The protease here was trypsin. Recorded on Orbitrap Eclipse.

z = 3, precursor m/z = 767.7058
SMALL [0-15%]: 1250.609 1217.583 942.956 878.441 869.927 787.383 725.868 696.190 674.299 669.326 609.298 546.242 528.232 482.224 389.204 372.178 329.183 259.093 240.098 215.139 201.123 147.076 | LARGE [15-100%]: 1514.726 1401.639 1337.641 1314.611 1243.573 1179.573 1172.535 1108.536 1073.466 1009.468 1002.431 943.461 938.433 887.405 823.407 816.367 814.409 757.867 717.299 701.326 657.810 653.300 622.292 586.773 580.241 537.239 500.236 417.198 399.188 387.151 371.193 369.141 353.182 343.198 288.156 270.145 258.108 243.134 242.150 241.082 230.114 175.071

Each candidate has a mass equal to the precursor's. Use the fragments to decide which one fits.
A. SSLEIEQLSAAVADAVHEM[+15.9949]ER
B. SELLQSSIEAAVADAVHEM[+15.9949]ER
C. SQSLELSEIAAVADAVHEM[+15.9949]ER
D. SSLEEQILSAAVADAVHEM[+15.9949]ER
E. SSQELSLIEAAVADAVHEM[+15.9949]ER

Answer: D
Count the b and y ions that match: 22 for A, 13 for B, 14 for C, 26 for D and 14 for E.

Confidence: 99%
Explained peaks: 147.076 -> a2, 175.071 -> b2, 201.123 -> internal-SL, 215.139 -> internal-LE-28, 230.114 -> internal-SAA, 240.098 -> internal-EQ-18, 241.082 -> internal-EE-18, 242.150 -> internal-QI, 243.134 -> internal-LE, 258.108 -> internal-EQ, 259.093 -> internal-EE, 270.145 -> b3-18, 288.156 -> b3, 329.183 -> internal-SAAV, 343.198 -> internal-LSAA, 353.182 -> internal-EQI-18, 369.141 -> internal-EEQ-18, 371.193 -> internal-EQI, 372.178 -> internal-LEE, 387.151 -> internal-EEQ, 389.204 -> a4, 399.188 -> b4-18, 417.198 -> b4, 500.236 -> internal-LEEQ, 528.232 -> b5-18, 537.239 -> y9(2+), 546.242 -> b5, 580.241 -> y4, 586.773 -> y10(2+), 622.292 -> y11(2+), 653.300 -> y5-64, 657.810 -> y12(2+), 669.326 -> y13-64(2+), 674.299 -> b6, 701.326 -> y13(2+), 717.299 -> y5, 725.868 -> y14-64(2+), 757.867 -> y14(2+), 787.383 -> b7, 814.409 -> y15(2+), 816.367 -> y6, 823.407 -> y7-64, 869.927 -> y16-17(2+), 878.441 -> y16(2+), 887.405 -> y7, 938.433 -> y8-64, 942.956 -> y17(2+), 943.461 -> y17(2+) iso1, 1002.431 -> y8, 1009.468 -> y9-64, 1073.466 -> y9, 1108.536 -> y10-64, 1172.535 -> y10, 1179.573 -> y11-64, 1243.573 -> y11, 1250.609 -> y12-64, 1314.611 -> y12, 1337.641 -> y13-64, 1401.639 -> y13, 1514.726 -> y14